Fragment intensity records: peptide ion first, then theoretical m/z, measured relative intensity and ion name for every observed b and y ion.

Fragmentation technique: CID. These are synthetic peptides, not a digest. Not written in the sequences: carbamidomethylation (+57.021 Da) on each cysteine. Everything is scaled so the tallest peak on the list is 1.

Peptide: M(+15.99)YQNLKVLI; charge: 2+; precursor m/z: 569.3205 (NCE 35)
503.773 : 1.00 "b8++";
893.455 : 0.49 "b7";
447.231 : 0.39 "b7++";
666.292 : 0.38 "b5";
472.349 : 0.22 "y4";
1006.539 : 0.20 "b8";
245.186 : 0.15 "y2";
794.387 : 0.11 "b6";
439.165 : 0.09 "b3";
699.476 : 0.07 "y6";
827.535 : 0.06 "y7";
311.106 : 0.05 "b2";
344.254 : 0.04 "y3";
553.208 : 0.03 "b4";
585.433 : 0.03 "y5";
397.697 : 0.02 "b6++";
990.598 : 0.01 "y8";
414.271 : 0.01 "y7++";
293.220 : 0.01 "y5++";
350.242 : 0.01 "y6++";
236.678 : 0.01 "y4++"

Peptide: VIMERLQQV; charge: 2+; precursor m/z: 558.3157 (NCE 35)
499.776 : 1.00 "b8++";
903.472 : 0.44 "y7";
870.487 : 0.44 "b7";
452.239 : 0.18 "y7++";
742.428 : 0.16 "b6";
246.145 : 0.13 "y2";
213.160 : 0.12 "b2";
772.431 : 0.10 "y6";
629.344 : 0.06 "b5";
374.203 : 0.06 "y3";
643.389 : 0.05 "y5";
508.781 : 0.05 "y8++";
487.287 : 0.04 "y4";
435.747 : 0.04 "b7++";
998.545 : 0.03 "b8";
473.243 : 0.03 "b4";
344.200 : 0.02 "b3";
1016.556 : 0.01 "y8";
322.198 : 0.01 "y5++";
315.176 : 0.01 "b5++"

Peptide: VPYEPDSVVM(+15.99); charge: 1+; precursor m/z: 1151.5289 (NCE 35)
887.415 : 1.00 "b8";
663.302 : 0.86 "y6";
986.483 : 0.82 "b9";
701.314 : 0.33 "b6";
788.346 : 0.30 "b7";
1052.460 : 0.17 "y9";
489.234 : 0.15 "b4";
792.344 : 0.10 "y7";
955.408 : 0.06 "y8";
451.222 : 0.02 "y4";
586.287 : 0.01 "b5";
364.190 : 0.01 "y3";
360.192 : 0.01 "b3";
566.249 : 0.01 "y5"

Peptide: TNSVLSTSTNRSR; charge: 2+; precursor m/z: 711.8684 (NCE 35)
891.442 : 1.00 "b9";
703.362 : 0.87 "b7";
1005.485 : 0.24 "b10";
604.323 : 0.19 "y11++";
908.454 : 0.17 "y8";
1248.618 : 0.15 "b12";
661.345 : 0.14 "y12++";
560.807 : 0.13 "y10++";
454.731 : 0.12 "y8++";
1021.539 : 0.11 "y9";
515.282 : 0.11 "b5";
303.130 : 0.11 "b3";
1161.586 : 0.11 "b11";
511.273 : 0.10 "y9++";
821.422 : 0.09 "y7";
216.098 : 0.07 "b2";
262.151 : 0.06 "y2";
402.198 : 0.06 "b4";
633.343 : 0.06 "y5";
720.375 : 0.05 "y6";
411.215 : 0.04 "y7++";
532.295 : 0.04 "y4";
418.252 : 0.03 "y3";
1207.639 : 0.02 "y11";
1120.607 : 0.02 "y10";
602.314 : 0.01 "b6";
360.691 : 0.01 "y6++";
581.297 : 0.01 "b11++";
790.394 : 0.01 "b8";
1321.682 : 0.01 "y12"

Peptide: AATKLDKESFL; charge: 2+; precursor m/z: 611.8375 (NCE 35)
546.290 : 1.00 "b10++";
540.800 : 0.71 "y9++";
851.451 : 0.56 "y7";
738.367 : 0.41 "y6";
600.335 : 0.27 "b6";
490.277 : 0.24 "y8++";
485.308 : 0.21 "b5";
944.505 : 0.19 "b9";
576.319 : 0.19 "y10++";
623.340 : 0.18 "y5";
279.170 : 0.16 "y2";
857.473 : 0.14 "b8";
495.245 : 0.11 "y4";
728.430 : 0.10 "b7";
472.756 : 0.10 "b9++";
979.546 : 0.09 "y8";
372.224 : 0.08 "b4";
244.129 : 0.08 "b3";
429.240 : 0.08 "b8++";
1091.573 : 0.07 "b10";
366.202 : 0.06 "y3";
1080.594 : 0.05 "y9";
243.158 : 0.04 "b5++";
312.174 : 0.02 "y5++";
426.229 : 0.01 "y7++";
1151.631 : 0.01 "y10"

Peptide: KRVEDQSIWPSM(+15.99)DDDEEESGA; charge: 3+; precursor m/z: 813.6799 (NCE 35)
571.801 : 1.00 "b9++";
1297.437 : 0.82 "y12";
478.762 : 0.60 "b8++";
1483.517 : 0.32 "y13";
1103.466 : 0.26 "b18++";
1146.982 : 0.16 "b19++";
628.341 : 0.12 "b5";
956.516 : 0.09 "b8";
737.361 : 0.09 "b12++";
621.236 : 0.09 "y6";
513.314 : 0.09 "b4";
620.328 : 0.08 "b10++";
909.902 : 0.08 "b15++";
756.400 : 0.07 "b6";
1038.944 : 0.07 "b17++";
1175.492 : 0.06 "b20++";
966.317 : 0.06 "y9";
794.875 : 0.06 "b13++";
974.423 : 0.05 "b16++";
314.674 : 0.05 "b5++";
1200.385 : 0.05 "y11";
422.220 : 0.03 "b7++";
1155.969 : 0.03 "y20++";
852.388 : 0.02 "b14++";
736.263 : 0.02 "y7";
378.704 : 0.02 "b6++";
843.432 : 0.02 "b7";
1142.595 : 0.02 "b9";
363.151 : 0.02 "y4";
851.290 : 0.01 "y8";
257.161 : 0.01 "b4++";
1239.648 : 0.01 "b10";
384.272 : 0.01 "b3";
1683.633 : 0.01 "y15";
234.108 : 0.01 "y3";
1326.680 : 0.01 "b11";
285.203 : 0.01 "b2";
1473.715 : 0.01 "b12";
1596.601 : 0.01 "y14"